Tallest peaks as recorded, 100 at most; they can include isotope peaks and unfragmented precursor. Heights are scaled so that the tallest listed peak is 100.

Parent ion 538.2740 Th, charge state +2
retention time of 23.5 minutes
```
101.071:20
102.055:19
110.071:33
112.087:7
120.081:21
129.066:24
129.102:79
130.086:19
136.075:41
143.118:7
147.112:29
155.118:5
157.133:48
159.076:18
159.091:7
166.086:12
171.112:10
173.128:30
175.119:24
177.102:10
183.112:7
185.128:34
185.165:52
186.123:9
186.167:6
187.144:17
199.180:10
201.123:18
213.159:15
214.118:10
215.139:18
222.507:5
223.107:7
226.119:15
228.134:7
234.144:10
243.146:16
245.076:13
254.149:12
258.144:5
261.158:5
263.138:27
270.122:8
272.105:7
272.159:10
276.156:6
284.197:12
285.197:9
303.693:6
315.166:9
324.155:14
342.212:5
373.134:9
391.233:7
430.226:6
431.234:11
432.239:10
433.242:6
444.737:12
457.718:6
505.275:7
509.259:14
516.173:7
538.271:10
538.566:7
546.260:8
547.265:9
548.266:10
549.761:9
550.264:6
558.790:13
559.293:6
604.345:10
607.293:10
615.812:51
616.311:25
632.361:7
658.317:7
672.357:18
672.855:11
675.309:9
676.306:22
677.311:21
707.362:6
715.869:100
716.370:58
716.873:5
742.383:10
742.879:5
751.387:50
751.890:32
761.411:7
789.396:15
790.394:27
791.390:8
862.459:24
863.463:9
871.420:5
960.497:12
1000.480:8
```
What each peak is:
m/z 166.086: y1
m/z 263.138: y2
m/z 391.233: y3
m/z 505.275: y4
m/z 604.345: y5
m/z 129.066: b2
m/z 373.134: b4
m/z 101.071: a2
m/z 538.271: p(2+)
m/z 102.055: immonium E
m/z 120.081: immonium F
Top candidate: GAEDVVNKPF
Probability: 0.90
Elemental formula: C48H74N12O16
Share of listed intensity explained: 10%
Bonds covered: 7 of 9
Protein's organism: Arabidopsis thaliana
Precursor neutral mass: 1074.533 Da
Termini: one end was not made by the enzyme
Order not fixed by the main ion series: G1-A2, E3-D4

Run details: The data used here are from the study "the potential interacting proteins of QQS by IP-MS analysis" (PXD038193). Sample species: Arabidopsis thaliana. Anthers at flower stages 12-15 were collected; proteins were immunoprecipitated via the FLAG or GFP tag and analysed by LC-MS/MS on an LTQ instrument. Peptides were produced with trypsin as the protease. Acquisition: HCD on LTQ.